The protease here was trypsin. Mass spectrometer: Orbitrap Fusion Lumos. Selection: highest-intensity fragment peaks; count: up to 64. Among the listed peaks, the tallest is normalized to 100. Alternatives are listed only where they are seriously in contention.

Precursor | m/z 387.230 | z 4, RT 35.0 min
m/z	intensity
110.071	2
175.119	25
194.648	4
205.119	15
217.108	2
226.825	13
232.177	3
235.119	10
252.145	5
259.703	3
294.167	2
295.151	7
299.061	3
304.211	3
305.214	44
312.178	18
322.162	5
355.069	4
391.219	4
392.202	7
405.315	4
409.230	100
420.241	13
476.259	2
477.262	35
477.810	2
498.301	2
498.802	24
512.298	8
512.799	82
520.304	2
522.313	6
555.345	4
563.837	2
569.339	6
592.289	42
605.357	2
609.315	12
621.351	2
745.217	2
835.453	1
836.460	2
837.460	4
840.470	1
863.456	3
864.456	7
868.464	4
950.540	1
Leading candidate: [TMTpro]-DGDK[TMTpro]LPHR
Probability: 99%
Mods: a TMTpro tag on the N-terminus and a TMTpro tag on K4; Calculated monoisotopic mass: 1544.8920 Da; Matched intensity: 77%; Measured neutral mass: 1544.891 Da
Fragment matches:
| m/z | ion |
|---|---|
| 110.071 | imm H |
| 175.119 | y1 |
| 205.119 | y3(2+) |
| 235.119 | int. PH |
| 294.167 | y2-18 |
| 295.151 | y2-17 |
| 305.214 | cleaved tag |
| 312.178 | y2 |
| 391.219 | y3-18 |
| 392.202 | y3-17 |
| 409.230 | y3 |
| 420.241 | b1 |
| 477.262 | b2 |
| 477.810 | y5(2+) |
| 512.799 | b4(2+) |
| 522.313 | y4 |
| 563.837 | y7(2+) |
| 569.339 | b5(2+) |
| 592.289 | b3 |
| 605.357 | int. GDK[TMTpro] |